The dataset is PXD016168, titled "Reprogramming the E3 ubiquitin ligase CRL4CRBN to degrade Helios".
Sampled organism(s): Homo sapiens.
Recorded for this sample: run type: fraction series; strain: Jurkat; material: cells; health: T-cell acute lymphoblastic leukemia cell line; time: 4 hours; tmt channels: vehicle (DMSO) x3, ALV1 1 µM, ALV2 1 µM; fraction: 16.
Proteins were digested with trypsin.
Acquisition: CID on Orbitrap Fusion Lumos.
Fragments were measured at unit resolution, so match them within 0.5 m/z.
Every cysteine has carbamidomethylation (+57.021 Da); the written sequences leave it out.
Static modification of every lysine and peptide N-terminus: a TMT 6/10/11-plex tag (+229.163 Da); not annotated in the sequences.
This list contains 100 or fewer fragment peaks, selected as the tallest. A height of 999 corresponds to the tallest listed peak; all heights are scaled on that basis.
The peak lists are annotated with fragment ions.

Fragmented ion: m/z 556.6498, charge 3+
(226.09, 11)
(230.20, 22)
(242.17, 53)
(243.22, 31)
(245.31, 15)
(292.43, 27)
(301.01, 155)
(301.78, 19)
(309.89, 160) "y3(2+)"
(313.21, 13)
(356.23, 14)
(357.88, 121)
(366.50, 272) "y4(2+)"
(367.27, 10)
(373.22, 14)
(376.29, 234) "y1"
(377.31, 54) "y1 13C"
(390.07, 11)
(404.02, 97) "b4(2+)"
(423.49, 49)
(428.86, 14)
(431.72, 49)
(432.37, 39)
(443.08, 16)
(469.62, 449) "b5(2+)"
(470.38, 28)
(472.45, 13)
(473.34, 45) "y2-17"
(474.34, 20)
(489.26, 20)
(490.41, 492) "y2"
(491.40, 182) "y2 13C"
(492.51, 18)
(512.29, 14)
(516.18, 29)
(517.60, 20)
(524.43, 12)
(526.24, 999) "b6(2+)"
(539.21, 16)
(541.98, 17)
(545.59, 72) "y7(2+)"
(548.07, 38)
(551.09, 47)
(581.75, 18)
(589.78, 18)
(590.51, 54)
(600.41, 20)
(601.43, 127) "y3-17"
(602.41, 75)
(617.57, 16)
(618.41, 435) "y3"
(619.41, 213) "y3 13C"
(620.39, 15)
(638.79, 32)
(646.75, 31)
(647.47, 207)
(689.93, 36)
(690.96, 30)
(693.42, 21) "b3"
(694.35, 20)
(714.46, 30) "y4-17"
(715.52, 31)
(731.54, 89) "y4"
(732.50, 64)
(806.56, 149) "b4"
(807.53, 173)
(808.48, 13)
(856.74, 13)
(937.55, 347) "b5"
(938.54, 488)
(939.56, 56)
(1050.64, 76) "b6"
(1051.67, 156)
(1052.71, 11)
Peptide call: WYNLMIQNK (prob. 0.99)
Modified residues: only the fixed ones
Chemical formula: C72[13C]8H124N16[15N]2O18S
Monoisotopic mass: 1666.9271 Da
Precursor error: +0.3 ppm
Source protein: Succinate-semialdehyde dehydrogenase, mitochondrial (ALDH5A1, P51649)
Taxon: Homo sapiens
Observed mass: 1666.928 Da